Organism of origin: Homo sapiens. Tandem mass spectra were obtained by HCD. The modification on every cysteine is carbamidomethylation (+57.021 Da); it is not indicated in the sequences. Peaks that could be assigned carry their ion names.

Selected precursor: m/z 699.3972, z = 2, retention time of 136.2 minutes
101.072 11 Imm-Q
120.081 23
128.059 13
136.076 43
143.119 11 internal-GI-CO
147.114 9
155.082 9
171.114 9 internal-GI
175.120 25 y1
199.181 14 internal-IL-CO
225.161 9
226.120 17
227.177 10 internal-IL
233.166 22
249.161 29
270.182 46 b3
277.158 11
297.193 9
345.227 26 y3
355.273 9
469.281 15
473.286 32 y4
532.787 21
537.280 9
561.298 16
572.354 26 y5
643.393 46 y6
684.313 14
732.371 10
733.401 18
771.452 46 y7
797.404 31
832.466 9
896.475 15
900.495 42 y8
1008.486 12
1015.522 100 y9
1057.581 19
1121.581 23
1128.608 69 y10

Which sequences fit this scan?
1) VGILDEQAVQGLR	0.99

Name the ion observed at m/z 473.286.
The peak at m/z 473.286 comes from y4, that is, the last 4 residues (QGLR), charge 1+.

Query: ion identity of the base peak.
m/z 1015.522 is y9: the last 9 residues (DEQAVQGLR), charge 1+.

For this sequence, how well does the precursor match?
The error is +8.9 ppm relative to the theoretical m/z of 699.3910.